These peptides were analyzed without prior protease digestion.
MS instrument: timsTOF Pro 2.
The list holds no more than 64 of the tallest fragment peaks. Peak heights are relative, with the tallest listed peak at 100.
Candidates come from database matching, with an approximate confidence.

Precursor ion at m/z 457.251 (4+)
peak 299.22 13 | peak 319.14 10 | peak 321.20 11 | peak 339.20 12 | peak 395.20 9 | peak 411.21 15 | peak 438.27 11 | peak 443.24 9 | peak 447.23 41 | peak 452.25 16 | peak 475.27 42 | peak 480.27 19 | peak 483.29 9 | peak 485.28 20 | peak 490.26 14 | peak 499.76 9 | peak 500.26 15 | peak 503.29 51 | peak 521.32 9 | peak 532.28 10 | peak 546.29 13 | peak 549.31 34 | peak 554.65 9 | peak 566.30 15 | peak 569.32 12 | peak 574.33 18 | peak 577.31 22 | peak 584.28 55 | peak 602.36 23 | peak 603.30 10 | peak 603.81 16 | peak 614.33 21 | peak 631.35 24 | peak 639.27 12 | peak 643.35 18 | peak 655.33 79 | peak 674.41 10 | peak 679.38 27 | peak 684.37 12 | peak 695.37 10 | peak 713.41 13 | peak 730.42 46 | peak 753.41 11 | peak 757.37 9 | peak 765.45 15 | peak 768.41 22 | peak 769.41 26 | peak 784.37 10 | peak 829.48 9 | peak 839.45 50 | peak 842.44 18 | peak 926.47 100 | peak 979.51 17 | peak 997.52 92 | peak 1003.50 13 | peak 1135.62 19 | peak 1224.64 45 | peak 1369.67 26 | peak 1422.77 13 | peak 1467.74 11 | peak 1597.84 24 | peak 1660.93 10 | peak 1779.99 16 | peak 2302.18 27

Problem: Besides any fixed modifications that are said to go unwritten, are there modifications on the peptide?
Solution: Nope.

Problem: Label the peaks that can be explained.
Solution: {"319.14": "y2", "447.23": "y3", "584.28": "y4", "655.33": "y5", "768.41": "y6", "839.45": "y7", "926.47": "y8", "997.52": "y9", "577.31": "y11^2", "1224.64": "y12", "1422.77": "y14", "503.29": "b4", "602.36": "b5", "730.42": "b7", "829.48": "b8", "979.51": "y9-H2O", "490.26": "y9-H2O^2", "1135.62": "y11-H2O", "603.81": "y12-H2O^2", "1660.93": "y16-H2O", "485.28": "b4-H2O", "713.41": "b7-NH3", "500.26": "internal-AHKY"}

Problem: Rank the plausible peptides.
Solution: {"FQKVVAGVASALAHKYH": 0.99}

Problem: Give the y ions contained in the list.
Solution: y2, y3, y4, y5, y6, y7, y8, y9, y11, y12 and y14.

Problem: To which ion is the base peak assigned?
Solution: That peak, m/z 926.47, is y8: the last 8 residues (SALAHKYH), charge 1+.